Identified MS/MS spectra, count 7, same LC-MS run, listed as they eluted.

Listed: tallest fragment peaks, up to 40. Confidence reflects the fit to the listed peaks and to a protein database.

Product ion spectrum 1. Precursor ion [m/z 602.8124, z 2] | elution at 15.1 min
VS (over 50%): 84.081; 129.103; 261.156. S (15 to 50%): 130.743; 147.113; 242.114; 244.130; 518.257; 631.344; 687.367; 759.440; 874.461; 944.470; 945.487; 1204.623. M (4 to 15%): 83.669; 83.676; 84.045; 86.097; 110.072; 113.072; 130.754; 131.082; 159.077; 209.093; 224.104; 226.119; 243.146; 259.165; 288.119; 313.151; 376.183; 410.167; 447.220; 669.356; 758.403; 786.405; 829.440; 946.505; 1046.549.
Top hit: GTTADKIAADNK (prob. 0.99)
Calculated monoisotopic mass: 1203.6095 Da; Matched intensity: 79%; Cleavages seen: 9 of 11; Order not fixed by the main ion series: G1-T2, T3-A4
Fragment ions: 84.081 -> imm K-NH3, 86.097 -> imm L/I, 129.103 -> y1-H2O, 131.082 -> a2, 147.113 -> y1, 159.077 -> b2, 242.114 -> b3-H2O, 243.146 -> y2-H2O, 244.130 -> y2-NH3, 261.156 -> y2, 288.119 -> int TAD, 313.151 -> b4-H2O, 376.183 -> y3, 447.220 -> y4, 518.257 -> y5, 631.344 -> y6, 669.356 -> b7-H2O, 687.367 -> b7, 758.403 -> b8, 759.440 -> y7, 829.440 -> b9, 874.461 -> y8, 944.470 -> b10, 1046.549 -> y10, 1204.623 -> precursor

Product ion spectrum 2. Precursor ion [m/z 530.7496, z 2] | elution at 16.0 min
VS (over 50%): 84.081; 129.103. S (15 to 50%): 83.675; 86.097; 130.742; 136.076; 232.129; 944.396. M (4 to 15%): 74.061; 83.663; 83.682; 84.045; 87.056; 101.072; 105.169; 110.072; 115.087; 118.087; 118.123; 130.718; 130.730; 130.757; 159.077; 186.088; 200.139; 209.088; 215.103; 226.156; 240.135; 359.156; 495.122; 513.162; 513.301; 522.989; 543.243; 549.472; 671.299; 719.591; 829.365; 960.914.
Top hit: KDDPSQSANV (prob. 0.99)
Calculated monoisotopic mass: 1059.4833 Da; Matched intensity: 36%; Cleavages seen: 5 of 9; Order not fixed by the main ion series: K1-D3, P4-S5, S7-A8
Fragment ions: 84.045 -> imm Q-NH3, 84.081 -> imm K-NH3, 87.056 -> imm N, 101.072 -> imm Q, 118.087 -> y1, 215.103 -> y2-NH3, 232.129 -> y2, 359.156 -> b3, 543.243 -> b5, 671.299 -> b6, 829.365 -> b8

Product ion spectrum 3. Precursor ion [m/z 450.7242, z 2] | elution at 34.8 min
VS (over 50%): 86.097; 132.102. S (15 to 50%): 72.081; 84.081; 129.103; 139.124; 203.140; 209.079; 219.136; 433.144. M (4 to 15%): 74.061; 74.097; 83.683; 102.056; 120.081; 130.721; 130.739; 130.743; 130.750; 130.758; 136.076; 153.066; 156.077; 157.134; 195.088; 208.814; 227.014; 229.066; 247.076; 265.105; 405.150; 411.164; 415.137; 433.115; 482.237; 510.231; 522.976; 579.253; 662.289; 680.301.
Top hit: GHSEVSTAI (prob. 0.99)
Calculated monoisotopic mass: 899.4349 Da; Matched intensity: 46%; Cleavages seen: 5 of 8; Order not fixed by the main ion series: G1-H2, S3-E4, S6-T7
Fragment ions: 72.081 -> imm V, 74.061 -> imm T, 86.097 -> imm L/I, 102.056 -> imm E, 132.102 -> y1, 195.088 -> b2, 203.140 -> y2, 411.164 -> b4, 482.237 -> a5, 510.231 -> b5, 579.253 -> b6-H2O, 680.301 -> b7-H2O

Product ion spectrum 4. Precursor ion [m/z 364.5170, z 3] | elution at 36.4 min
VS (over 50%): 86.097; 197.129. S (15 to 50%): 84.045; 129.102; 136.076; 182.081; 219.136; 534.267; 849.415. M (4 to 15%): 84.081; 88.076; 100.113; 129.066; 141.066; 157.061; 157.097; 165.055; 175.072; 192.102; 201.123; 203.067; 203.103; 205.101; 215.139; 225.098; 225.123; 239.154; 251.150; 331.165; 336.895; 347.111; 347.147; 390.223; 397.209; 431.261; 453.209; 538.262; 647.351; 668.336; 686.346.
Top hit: ELSDLHSKY (prob. 0.99)
Calculated monoisotopic mass: 1090.5295 Da; Matched intensity: 48%; Cleavages seen: 5 of 8; Order not fixed by the main ion series: E1-L2, S3-D4, S7-K8
Fragment ions: 84.045 -> imm E-H2O, 84.081 -> imm K-NH3, 86.097 -> imm L/I, 136.076 -> imm Y, 182.081 -> y1, 215.139 -> a2, 225.123 -> b2-H2O, 397.209 -> y3, 453.209 -> int SDLH, 534.267 -> y4, 647.351 -> y5, 849.415 -> y7

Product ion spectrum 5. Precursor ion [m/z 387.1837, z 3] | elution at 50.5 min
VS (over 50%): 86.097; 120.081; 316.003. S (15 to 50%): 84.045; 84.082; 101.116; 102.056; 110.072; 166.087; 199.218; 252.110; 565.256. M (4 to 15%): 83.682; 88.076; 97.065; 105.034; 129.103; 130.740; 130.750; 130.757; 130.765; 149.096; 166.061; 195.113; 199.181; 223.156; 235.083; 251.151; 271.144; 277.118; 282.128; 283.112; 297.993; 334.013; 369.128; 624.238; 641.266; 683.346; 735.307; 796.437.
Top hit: NHQEDKIEF (prob. 0.90)
Calculated monoisotopic mass: 1158.5306 Da; Matched intensity: 51%; Cleavages seen: 3 of 8; Order not fixed by the main ion series: N1-H2, Q3-D5, K6-E8
Fragment ions: 84.045 -> imm E-H2O, 84.082 -> imm K-NH3, 86.097 -> imm L/I, 102.056 -> imm E, 110.072 -> imm H, 120.081 -> imm F, 166.087 -> y1, 235.083 -> b2-NH3, 252.110 -> b2, 277.118 -> y2-H2O, 624.238 -> b5, 735.307 -> b6-NH3

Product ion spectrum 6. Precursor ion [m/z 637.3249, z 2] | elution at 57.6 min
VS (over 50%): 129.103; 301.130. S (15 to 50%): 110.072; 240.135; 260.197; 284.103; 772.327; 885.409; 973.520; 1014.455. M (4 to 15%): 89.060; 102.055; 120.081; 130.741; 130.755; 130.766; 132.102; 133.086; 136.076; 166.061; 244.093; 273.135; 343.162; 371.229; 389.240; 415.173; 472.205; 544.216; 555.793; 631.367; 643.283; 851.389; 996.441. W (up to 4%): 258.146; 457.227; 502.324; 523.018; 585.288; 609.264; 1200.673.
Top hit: YHNEVEIEKL (prob. 0.99)
Calculated monoisotopic mass: 1272.6350 Da; Matched intensity: 63%; Cleavages seen: 9 of 9; Order not fixed by the main ion series: none
Fragment ions: 102.055 -> imm E, 110.072 -> imm H, 132.102 -> y1, 136.076 -> imm Y, 240.135 -> int EK-H2O, 244.093 -> int NE, 258.146 -> int EK, 260.197 -> y2, 273.135 -> a2, 301.130 -> b2, 343.162 -> int NEV, 371.229 -> y3-H2O, 389.240 -> y3, 415.173 -> b3, 472.205 -> int NEVE, 502.324 -> y4, 544.216 -> b4, 555.793 -> y9²⁺, 631.367 -> y5, 643.283 -> b5, 772.327 -> b6, 885.409 -> b7, 973.520 -> y8, 996.441 -> b8-H2O, 1014.455 -> b8

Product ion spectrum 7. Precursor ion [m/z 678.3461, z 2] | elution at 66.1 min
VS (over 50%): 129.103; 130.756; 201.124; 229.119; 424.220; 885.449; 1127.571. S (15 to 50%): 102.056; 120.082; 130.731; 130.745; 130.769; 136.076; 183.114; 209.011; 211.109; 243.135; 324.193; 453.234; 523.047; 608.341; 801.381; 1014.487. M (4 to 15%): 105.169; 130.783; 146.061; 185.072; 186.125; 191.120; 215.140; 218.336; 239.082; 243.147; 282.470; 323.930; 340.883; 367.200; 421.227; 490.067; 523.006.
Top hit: EVLEYNAIGGKY (prob. 0.99)
Calculated monoisotopic mass: 1354.6769 Da; Matched intensity: 55%; Cleavages seen: 6 of 11; Order not fixed by the main ion series: E1-V2, Y5-N6, A7-I8, G10-Y12
Fragment ions: 102.056 -> a1, 136.076 -> imm Y, 186.125 -> int GK, 201.124 -> a2, 211.109 -> b2-H2O, 215.140 -> int LE-CO, 229.119 -> b2, 243.135 -> int LE, 243.147 -> int GGK, 324.193 -> b3-H2O, 367.200 -> y3, 424.220 -> y4, 453.234 -> b4-H2O, 608.341 -> y6, 801.381 -> b7-H2O, 885.449 -> y8, 1014.487 -> y9, 1127.571 -> y10

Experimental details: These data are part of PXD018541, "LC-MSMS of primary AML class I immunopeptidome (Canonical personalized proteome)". The biological source of the sample is Homo sapiens. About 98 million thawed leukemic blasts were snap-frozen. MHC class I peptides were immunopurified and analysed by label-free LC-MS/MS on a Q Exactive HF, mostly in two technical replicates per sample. Sample conditions: material: leukemic blasts; clinical group: acute myeloid leukemia; extract: MHC class I peptides. Sample preparation did not include digestion with a protease. Acquired on Q Exactive HF.